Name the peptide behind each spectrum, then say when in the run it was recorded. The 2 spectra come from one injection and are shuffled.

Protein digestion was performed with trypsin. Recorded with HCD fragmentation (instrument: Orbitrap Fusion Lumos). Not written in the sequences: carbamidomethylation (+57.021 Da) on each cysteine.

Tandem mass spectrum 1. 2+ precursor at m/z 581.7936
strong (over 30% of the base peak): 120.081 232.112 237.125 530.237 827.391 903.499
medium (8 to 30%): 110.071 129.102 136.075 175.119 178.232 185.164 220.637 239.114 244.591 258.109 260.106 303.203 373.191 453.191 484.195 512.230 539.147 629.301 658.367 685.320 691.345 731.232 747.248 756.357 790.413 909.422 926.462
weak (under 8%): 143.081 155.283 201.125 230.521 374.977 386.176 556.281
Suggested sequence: AADIEQQAVFA, 99%
Assigned peaks:
- 120.08: immonium F
- 143.08: b2
- 237.13: y2
- 258.11: b3
- 756.36: b7
- 827.39: b8
- 909.42: b9-NH3
- 926.46: b9
RT: 58.9 min

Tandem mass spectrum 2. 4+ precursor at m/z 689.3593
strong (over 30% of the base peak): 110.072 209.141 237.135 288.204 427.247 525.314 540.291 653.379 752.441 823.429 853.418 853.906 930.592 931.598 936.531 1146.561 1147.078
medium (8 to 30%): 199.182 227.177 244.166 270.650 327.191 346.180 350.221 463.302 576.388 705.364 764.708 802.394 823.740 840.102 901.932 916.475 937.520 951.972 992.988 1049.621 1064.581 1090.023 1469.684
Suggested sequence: HVIIIMTDGLHN(+0.98)MGGDPVTVIHDIR, 95%
Assigned peaks:
- 110.07: immonium H
- 199.18: internal II-CO
- 209.14: a2
- 227.18: internal II
- 237.14: b2
- 270.65: y4++
- 288.20: y2
- 327.19: y5++
- 346.18: internal IMT
- 350.22: b3
- 427.25: y7++
- 463.30: b4
- 525.31: y9++
- 540.29: y4
- 576.39: b5
- 653.38: y5
- 705.36: y13++
- 752.44: y6
- 764.71: y21+++
- 802.39: y22+++
- 840.10: y23+++
- 853.42: b16++
- 901.93: b17++
- 916.48: y17++
- 992.99: b19-H2O++
- 1049.62: y9
- 1090.02: y20++
- 1146.56: y21++
RT: 82.1 min